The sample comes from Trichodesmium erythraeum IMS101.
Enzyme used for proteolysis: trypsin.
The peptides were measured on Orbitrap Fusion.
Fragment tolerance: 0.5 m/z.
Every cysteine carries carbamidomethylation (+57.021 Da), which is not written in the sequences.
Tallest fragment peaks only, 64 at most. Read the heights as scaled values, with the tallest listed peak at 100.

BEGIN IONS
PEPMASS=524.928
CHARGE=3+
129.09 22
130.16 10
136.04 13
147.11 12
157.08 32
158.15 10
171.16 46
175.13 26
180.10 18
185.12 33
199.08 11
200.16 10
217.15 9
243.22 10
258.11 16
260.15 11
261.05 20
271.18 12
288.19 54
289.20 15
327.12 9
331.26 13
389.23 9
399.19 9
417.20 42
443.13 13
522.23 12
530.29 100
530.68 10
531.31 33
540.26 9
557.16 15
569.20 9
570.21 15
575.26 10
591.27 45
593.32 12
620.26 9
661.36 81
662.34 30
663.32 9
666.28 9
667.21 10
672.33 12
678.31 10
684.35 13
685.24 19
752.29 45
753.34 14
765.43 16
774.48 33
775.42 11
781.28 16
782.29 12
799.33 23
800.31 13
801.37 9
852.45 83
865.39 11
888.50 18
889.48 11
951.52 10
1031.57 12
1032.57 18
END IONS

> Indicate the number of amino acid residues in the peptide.
The peptide has 13 residues.

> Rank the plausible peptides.
DPNDDKNIMLEIR
Chance of being right: 99%
Alternative assignments: none found

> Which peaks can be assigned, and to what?
  157.08 y1-18
  175.13 y1
  185.12 a2
  271.18 y2-17
  288.19 y2
  327.12 b3
  331.26 y5^2
  399.19 y3-18
  417.20 y3
  522.23 b9^2
  530.29 y4
  557.16 b5
  661.36 y5
  662.34 y5 13C
  667.21 b6-18
  685.24 b6
  774.48 y6
  775.42 y6 13C
  781.28 b7-18
  799.33 b7
  800.31 b7 13C
  888.50 y7
  889.48 y7 13C